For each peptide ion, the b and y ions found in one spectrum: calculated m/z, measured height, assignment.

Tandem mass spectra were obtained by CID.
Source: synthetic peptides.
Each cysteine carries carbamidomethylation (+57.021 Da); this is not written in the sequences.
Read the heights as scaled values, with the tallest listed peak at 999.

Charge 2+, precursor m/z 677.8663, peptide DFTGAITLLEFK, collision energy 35
263.10 (140) <b2>
294.18 (236) <y2>
364.15 (147) <b3>
421.17 (33) <b4>
423.22 (537) <y3>
432.27 (5) <y7++>
492.21 (363) <b5>
496.29 (3) <y9++>
536.31 (456) <y4>
546.82 (375) <y10++>
605.29 (468) <b6>
620.35 (32) <y11++>
649.39 (313) <y5>
706.34 (164) <b7>
750.44 (999) <y6>
819.42 (226) <b8>
863.52 (808) <y7>
932.51 (565) <b9>
934.56 (200) <y8>
991.58 (572) <y9>
1061.55 (243) <b10>
1092.63 (556) <y10>
1208.62 (101) <b11>

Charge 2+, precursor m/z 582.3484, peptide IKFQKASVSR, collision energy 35
175.12 (30) <y1>
242.19 (140) <b2>
260.15 (3) <y5++>
262.15 (134) <y2>
323.21 (1) <b5++>
324.20 (19) <y6++>
361.22 (37) <y3>
388.22 (11) <y7++>
389.25 (130) <b3>
402.24 (3) <b7++>
448.25 (180) <y4>
451.78 (15) <b8++>
461.76 (614) <y8++>
495.29 (18) <b9++>
517.31 (194) <b4>
519.29 (508) <y5>
525.81 (520) <y9++>
645.41 (158) <b5>
647.38 (372) <y6>
716.45 (54) <b6>
775.44 (382) <y7>
803.48 (23) <b7>
902.55 (100) <b8>
922.51 (999) <y8>
989.58 (41) <b9>
1050.61 (12) <y9>

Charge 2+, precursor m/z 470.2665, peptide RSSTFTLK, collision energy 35
147.11 (243) <y1>
216.61 (15) <b4++>
244.14 (44) <b2>
260.20 (465) <y2>
290.15 (4) <b5++>
305.18 (6) <y5++>
340.67 (38) <b6++>
348.70 (76) <y6++>
361.24 (203) <y3>
392.22 (10) <y7++>
397.21 (26) <b7++>
432.22 (77) <b4>
508.31 (27) <y4>
579.29 (288) <b5>
609.36 (26) <y5>
680.34 (770) <b6>
696.39 (70) <y6>
783.42 (64) <y7>
793.42 (999) <b7>

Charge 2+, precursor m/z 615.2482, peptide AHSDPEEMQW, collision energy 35
205.10 (283) <y1>
209.10 (29) <b2>
296.14 (9) <b3>
319.13 (71) <b6++>
333.16 (157) <y2>
383.65 (40) <b7++>
411.16 (162) <b4>
449.17 (168) <b8++>
464.20 (194) <y3>
508.22 (51) <b5>
513.20 (454) <b9++>
579.73 (40) <y9++>
593.24 (368) <y4>
637.26 (150) <b6>
722.28 (21) <y5>
766.30 (518) <b7>
819.33 (109) <y6>
897.34 (493) <b8>
934.36 (8) <y7>
1021.39 (29) <y8>
1025.40 (999) <b9>

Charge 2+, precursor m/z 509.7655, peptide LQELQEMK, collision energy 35
147.11 (6) <y1>
242.15 (256) <b2>
268.13 (2) <y4++>
278.15 (67) <y2>
324.67 (3) <y5++>
371.19 (102) <b3>
389.19 (29) <y6++>
407.20 (64) <y3>
453.22 (114) <y7++>
484.28 (51) <b4>
535.25 (82) <y4>
612.34 (30) <b5>
648.34 (175) <y5>
741.38 (45) <b6>
777.38 (999) <y6>
872.42 (49) <b7>
905.44 (36) <y7>

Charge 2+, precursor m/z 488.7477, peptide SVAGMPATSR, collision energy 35
175.12 (230) <y1>
187.11 (189) <b2>
258.14 (17) <b3>
262.15 (17) <y2>
266.15 (7) <y5++>
315.17 (184) <b4>
360.18 (26) <y7++>
363.20 (24) <y3>
395.70 (999) <y8++>
434.24 (49) <y4>
445.23 (106) <y9++>
446.21 (101) <b5>
531.29 (43) <y5>
543.26 (26) <b6>
614.30 (29) <b7>
662.33 (513) <y6>
715.34 (13) <b8>
719.35 (4) <y7>
790.39 (558) <y8>
802.38 (54) <b9>
889.46 (3) <y9>